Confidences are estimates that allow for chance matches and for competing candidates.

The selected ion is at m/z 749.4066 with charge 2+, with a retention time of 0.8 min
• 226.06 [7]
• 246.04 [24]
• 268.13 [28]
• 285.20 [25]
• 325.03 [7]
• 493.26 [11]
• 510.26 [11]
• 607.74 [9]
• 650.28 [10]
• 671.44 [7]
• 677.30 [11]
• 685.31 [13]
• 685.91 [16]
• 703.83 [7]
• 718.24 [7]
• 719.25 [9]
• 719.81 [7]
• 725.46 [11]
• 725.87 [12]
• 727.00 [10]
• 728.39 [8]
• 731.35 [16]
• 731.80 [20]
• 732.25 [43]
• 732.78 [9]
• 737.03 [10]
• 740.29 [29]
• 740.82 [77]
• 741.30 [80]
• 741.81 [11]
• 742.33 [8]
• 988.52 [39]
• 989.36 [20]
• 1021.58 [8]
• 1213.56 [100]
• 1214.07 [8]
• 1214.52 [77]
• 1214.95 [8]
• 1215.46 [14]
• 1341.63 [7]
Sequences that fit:
- KRPKPGGWNTGGSR (probable, 90%)
Modifications: none; Chemical formula: C64H104N24O18; Mass error: +1.7 ppm; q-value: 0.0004; Precursor neutral mass: 1496.799 Da; Stretches of unproven order: P3-K4, P5-N9, T10-R14
Peak labels: y10 (988.52) | y12 (1213.56) | y13++ (685.31) | b2 (285.20) | b4 (510.26) | b9 (1021.58) | b2-NH3 (268.13) | b4-NH3 (493.26) | prec-H2O++ (740.29) | prec-NH3++ (741.30) | y10 iso1 (989.36)

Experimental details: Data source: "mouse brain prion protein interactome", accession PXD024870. The biological material was derived from Mus musculus. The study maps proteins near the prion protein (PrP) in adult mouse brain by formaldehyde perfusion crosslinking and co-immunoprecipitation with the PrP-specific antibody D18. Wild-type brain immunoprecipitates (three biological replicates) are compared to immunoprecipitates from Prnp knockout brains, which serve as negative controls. Sample details: material: brain; genotype: wild type; treatment: formaldehyde perfusion crosslinking; extract: PrP co-immunoprecipitate (D18 antibody). Proteolysis: trypsin. The fragmentation method was CID, and the measurements were made on Orbitrap Fusion ETD. Expect fragment mass errors of up to 0.5 m/z.